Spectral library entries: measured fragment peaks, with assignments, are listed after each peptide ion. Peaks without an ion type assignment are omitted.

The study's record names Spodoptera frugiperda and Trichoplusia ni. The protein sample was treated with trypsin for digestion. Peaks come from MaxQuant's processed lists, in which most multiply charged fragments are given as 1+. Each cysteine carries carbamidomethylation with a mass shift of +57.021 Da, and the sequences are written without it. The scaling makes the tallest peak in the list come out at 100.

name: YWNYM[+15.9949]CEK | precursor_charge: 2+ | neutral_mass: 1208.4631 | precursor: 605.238
129.102, int 15 (y1-H2O)
130.086, int 6 (y1-NH3)
133.043, int 2 (C(cam) immonium)
136.076, int 100 (Y immonium)
147.113, int 11 (y1)
159.092, int 23 (W immonium)
250.119, int 5 (NY-CO internal)
258.145, int 7 (y2-H2O)
276.154, int 10 (y2)
278.113, int 5 (NY internal)
290.081, int 4 (CE internal)
301.129, int 3 (WN internal)
311.106, int 3 (YM[+15.9949] internal)
322.155, int 30 (a2)
350.150, int 9 (b2)
419.160, int 2 (y3-NH3)
425.149, int 3 (NYM[+15.9949] internal)
436.186, int 15 (y3)
437.116, int 2 (M[+15.9949]CE internal)
464.194, int 2 (b3)
519.223, int 11 (y4-CH4SO)
583.221, int 7 (y4)
746.284, int 7 (y5)
796.328, int 24 (y6-CH4SO)
843.301, int 2 (y6-NH3)
860.326, int 13 (y6)
982.408, int 5 (y7-CH4SO)
Certainty: 0.99

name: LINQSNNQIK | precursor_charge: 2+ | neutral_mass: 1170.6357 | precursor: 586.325
129.102, int 22 (y1-H2O)
130.086, int 14 (y1-NH3)
147.113, int 23 (y1)
199.181, int 100 (a2)
227.176, int 21 (b2)
228.134, int 5 (IN internal)
243.109, int 17 (NQ internal)
260.197, int 8 (y2)
341.220, int 5 (b3)
356.191, int 5 (INQ internal)
357.152, int 5 (NNQ internal)
371.229, int 6 (y3-NH3)
388.256, int 4 (y3)
444.184, int 11 (NQSN internal)
502.299, int 8 (y4)
599.316, int 4 (y5-NH3)
616.342, int 11 (y5)
703.373, int 36 (y6)
813.422, int 6 (y7-H2O)
814.406, int 11 (y7-NH3)
831.432, int 8 (y7)
928.448, int 16 (y8-NH3)
945.474, int 42 (y8)
Certainty: 0.99

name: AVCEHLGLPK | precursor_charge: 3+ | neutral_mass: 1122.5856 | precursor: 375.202
110.072, int 24 (H immonium)
129.102, int 30 (y1-H2O)
130.086, int 10 (y1-NH3)
133.043, int 13 (C(cam) immonium)
143.118, int 100 (a2)
147.113, int 24 (y1)
171.113, int 12 (b2)
223.155, int 4 (HL-CO internal)
226.155, int 20 (y2-H2O)
227.139, int 3 (y2-NH3)
244.166, int 69 (y2)
249.098, int 5 (EH-H2O internal)
251.150, int 9 (HL internal)
262.086, int 9 (CE-CO internal)
267.109, int 5 (EH internal)
290.080, int 4 (CE internal)
308.172, int 8 (HLG internal)
357.249, int 3 (y3)
380.193, int 2 (EHL internal)
409.129, int 4 (CEH-H2O internal)
414.272, int 13 (y4)
421.256, int 14 (HLGL internal)
427.140, int 22 (CEH internal)
437.213, int 3 (EHLG internal)
526.208, int 2 (VCEH internal)
527.355, int 10 (y5)
540.224, int 6 (CEHL internal)
569.250, int 4 (a5)
579.234, int 2 (b5-H2O)
597.245, int 27 (b5)
664.414, int 22 (y6)
682.334, int 15 (a6)
692.320, int 2 (b6-H2O)
710.329, int 25 (b6)
775.448, int 3 (y7-H2O)
793.456, int 5 (y7)
936.463, int 5 (y8-NH3)
953.488, int 17 (y8)
Certainty: 0.99

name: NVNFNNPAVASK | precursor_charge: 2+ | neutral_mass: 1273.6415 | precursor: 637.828
120.081, int 28 (F immonium)
129.102, int 27 (y1-H2O)
130.087, int 15 (y1-NH3)
147.113, int 24 (y1)
186.124, int 100 (a2)
197.091, int 6 (b2-NH3)
214.119, int 32 (b2)
234.145, int 18 (y2)
268.165, int 17 (PAV internal)
305.182, int 23 (y3)
328.164, int 8 (b3)
404.251, int 9 (y4)
572.340, int 30 (y6)
800.428, int 12 (y8)
947.491, int 8 (y9)
1061.538, int 16 (y10)
Certainty: 0.99

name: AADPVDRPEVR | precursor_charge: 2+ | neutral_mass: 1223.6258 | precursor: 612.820
112.087, int 1 (R-NH3 immonium)
115.087, int 5 (a2)
143.081, int 5 (b2)
158.092, int 2 (y1-NH3)
169.133, int 7 (PV-CO internal)
175.119, int 16 (y1)
197.128, int 3 (PV internal)
229.118, int 2 (EV internal)
257.160, int 2 (y2-NH3)
258.108, int 3 (b3)
274.187, int 33 (y2)
312.154, int 3 (DPV internal)
355.161, int 1 (b4)
383.203, int 2 (RPE internal)
468.257, int 3 (PVDR internal)
500.282, int 7 (y4)
639.361, int 3 (y5-NH3)
656.383, int 30 (y5)
694.352, int 14 (PVDRPE internal)
725.355, int 2 (b7)
754.383, int 7 (y6-NH3)
771.410, int 1 (y6)
853.453, int 4 (y7-NH3)
923.455, int 2 (a9)
950.506, int 15 (y8-NH3)
951.453, int 8 (b9)
967.531, int 100 (y8)
1065.533, int 2 (y9-NH3)
1224.632, int 34 (precursor)
Certainty: 0.99

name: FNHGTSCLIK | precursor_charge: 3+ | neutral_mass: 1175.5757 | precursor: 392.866
110.072, int 27 (H immonium)
120.081, int 100 (F immonium)
129.102, int 22 (y1-H2O)
130.087, int 26 (y1-NH3)
133.043, int 9 (C(cam) immonium)
147.113, int 35 (y1)
195.088, int 4 (HG internal)
200.092, int 3 (b3²⁺)
224.115, int 3 (NH-CO internal)
246.127, int 6 (CL-CO internal)
248.070, int 5 (SC internal)
252.110, int 17 (NH internal)
260.197, int 14 (y2)
274.122, int 6 (CL internal)
309.129, int 3 (NHG internal)
361.153, int 4 (SCL internal)
373.281, int 5 (y3)
410.179, int 2 (NHGT internal)
456.198, int 3 (b4)
529.256, int 3 (a5)
533.313, int 6 (y4)
539.234, int 2 (b5-H2O)
557.245, int 3 (b5)
620.345, int 4 (y5)
626.265, int 5 (b6-H2O)
644.280, int 3 (b6)
778.414, int 6 (y7)
915.477, int 3 (y8)
1012.489, int 2 (y9-NH3)
Certainty: 0.99